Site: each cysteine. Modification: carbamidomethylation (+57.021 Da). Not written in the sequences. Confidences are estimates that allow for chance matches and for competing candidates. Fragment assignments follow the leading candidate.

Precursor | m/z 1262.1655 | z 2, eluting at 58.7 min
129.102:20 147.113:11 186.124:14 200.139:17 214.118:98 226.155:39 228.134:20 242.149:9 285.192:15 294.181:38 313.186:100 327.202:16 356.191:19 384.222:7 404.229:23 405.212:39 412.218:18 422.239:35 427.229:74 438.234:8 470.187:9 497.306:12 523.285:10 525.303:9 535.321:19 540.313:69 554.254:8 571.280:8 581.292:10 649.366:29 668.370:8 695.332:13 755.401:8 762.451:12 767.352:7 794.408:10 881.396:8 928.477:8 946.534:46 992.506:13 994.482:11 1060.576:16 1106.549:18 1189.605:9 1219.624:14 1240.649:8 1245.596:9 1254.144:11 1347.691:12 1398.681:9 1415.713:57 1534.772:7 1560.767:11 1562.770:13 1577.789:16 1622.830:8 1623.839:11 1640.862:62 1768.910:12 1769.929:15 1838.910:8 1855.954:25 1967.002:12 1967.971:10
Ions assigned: 129.102 = y1-H2O+, 147.113 = y1+, 186.124 = a2+, 200.139 = internal NL-CO, 214.118 = b2+, 226.155 = internal PK, 228.134 = internal NL, 242.149 = internal LQ, 285.192 = a3+, 294.181 = y2+, 313.186 = b3+, 327.202 = internal LVN, 356.191 = internal NLQ, 404.229 = y3-H2O+, 405.212 = y3-NH3+, 412.218 = internal NPSL, 422.239 = y3+, 427.229 = b4+, 470.187 = internal PEEN, 523.285 = b5-NH3+, 525.303 = internal PSLNI, 535.321 = y4+, 540.313 = b5+, 581.292 = internal PKPEE, 649.366 = y5+, 668.370 = b6+, 695.332 = internal PKPEEN, 755.401 = b7+, 762.451 = y6+, 794.408 = b8-H2O+, 928.477 = y17++, 946.534 = y8+, 992.506 = y18++, 1060.576 = y9+, 1398.681 = y12-NH3+, 1415.713 = y12+, 1560.767 = b15-NH3+, 1577.789 = b15+, 1623.839 = y14-NH3+, 1640.862 = y14+, 1768.910 = y16+, 1838.910 = y17-NH3+, 1855.954 = y17+
Possible identities:
1. [+43.0058]-GLVNLQSGAPKPEENPSLNIQFK, probability 99%
PTMs: carbamylation on the N-terminus; Intensity explained: 84%; From protein: AP-3 complex subunit mu-1 (AP3M1, Q9Y2T2); Position in protein: 356-378; Precursor neutral mass: 2522.316 Da; Order not fixed by the main ion series: G1-L2, G8-A9, P10-K11, P12-E14, P16-S17

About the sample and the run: Origin (species): Homo sapiens. Conditions of this sample: clinical group: histologically normal; time: adult; material: natural killer cells; extract: basic reversed-phase peptide fractionation; method: basic reversed-phase fractionation, LTQ Orbitrap Elite; fraction: 15. For digestion, trypsin was used. Precursor fragmentation: HCD.